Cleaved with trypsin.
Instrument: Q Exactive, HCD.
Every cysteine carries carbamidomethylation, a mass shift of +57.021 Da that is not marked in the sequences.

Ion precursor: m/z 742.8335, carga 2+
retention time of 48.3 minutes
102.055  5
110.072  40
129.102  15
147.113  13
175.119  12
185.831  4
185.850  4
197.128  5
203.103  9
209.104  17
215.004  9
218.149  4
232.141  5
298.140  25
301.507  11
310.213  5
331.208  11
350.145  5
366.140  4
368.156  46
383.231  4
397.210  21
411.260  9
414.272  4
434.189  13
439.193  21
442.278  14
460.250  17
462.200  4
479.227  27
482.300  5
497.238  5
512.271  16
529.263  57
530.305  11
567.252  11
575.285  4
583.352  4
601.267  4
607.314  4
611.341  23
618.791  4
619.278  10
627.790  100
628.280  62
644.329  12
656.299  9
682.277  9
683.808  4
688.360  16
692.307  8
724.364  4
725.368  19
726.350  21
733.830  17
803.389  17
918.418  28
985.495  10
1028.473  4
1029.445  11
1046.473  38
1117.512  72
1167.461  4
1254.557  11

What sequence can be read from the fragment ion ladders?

The neutral mass calculated from the precursor m/z 742.8335 and charge 2+ is 1483.652 Da.

y ions read from the C-terminal end; the starting point is water plus a proton (19.018):
y1 175.119: +156.101 = R
y2 232.141: +57.022 = G
y3 331.208: +99.067 = V
y4 460.250: +129.042 = E
y5 575.285: +115.035 = D
y6 688.360: +113.075 = L/I
y7 803.389: +115.029 = D
y8 918.418: +115.029 = D
y9 1046.473: +128.055 = Q
y10 1117.512: +71.039 = A
y11 1254.557: +137.045 = H
Intact peptide (MH+) less the final y ion: 230.10 = a gap consistent with E + T, or M + V

Here is the b series, read from the N-terminus and starting from a proton (1.007):
b ion 368.156: +367.149 = a gap, not read here
b ion 439.193: +71.037 = A
b ion 567.252: +128.059 = Q
b ion 682.277: +115.025 = D

Sequence with mass gaps: <230.10>HAQDDLDEVGR. Leu and Ile weigh the same, so both are written L.

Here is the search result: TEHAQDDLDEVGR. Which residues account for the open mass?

TE accounts for the 230.10 gap (calc. 230.090).
Whole peptide: calculated 1483.654 Da, measured 1483.652.

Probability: 0.99
Assigned peaks:
mz,ion
102.055,Imm-E
110.072,Imm-H
175.119,y1
203.103,a2
209.104,internal HA
232.141,y2
331.208,y3
350.145,b3-H2O
368.156,b3
439.193,b4
460.250,y4
567.252,b5
575.285,y5
618.791,y11-H2O++
619.278,y11-NH3++
627.790,y11++
682.277,b6
688.360,y6
692.307,y12++
733.830,prec-H2O++
803.389,y7
918.418,y8
1028.473,y9-H2O
1029.445,y9-NH3
1046.473,y9
1117.512,y10
1254.557,y11